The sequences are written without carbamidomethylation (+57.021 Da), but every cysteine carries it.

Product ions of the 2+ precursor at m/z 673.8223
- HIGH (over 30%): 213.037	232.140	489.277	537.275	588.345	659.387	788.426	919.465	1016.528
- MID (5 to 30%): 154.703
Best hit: TGDGPMEAVKEGR
Conf.: almost certain, 99%
Other possibilities: none
Formula: C54H91N17O21S; Precursor error: +0.3 ppm; Backbone bonds with an ion: 8 of 12; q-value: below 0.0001; Neutral mass: 1345.630 Da; Residues the ladder does not order: T1-D3, K10-E11, G12-R13
Fragment ions:
788.426 → y7+
232.140 → y2+
659.387 → y6+
489.277 → y4+
537.275 → y10++
588.345 → y5+
1016.528 → y9+
919.465 → y8+

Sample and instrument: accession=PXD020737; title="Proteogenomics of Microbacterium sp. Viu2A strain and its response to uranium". The sample is from Microbacterium sp. Conditions of this sample: strain: Viu2A. Proteins were proteolysed with trypsin. What were the spectra measured on? Q Exactive HF.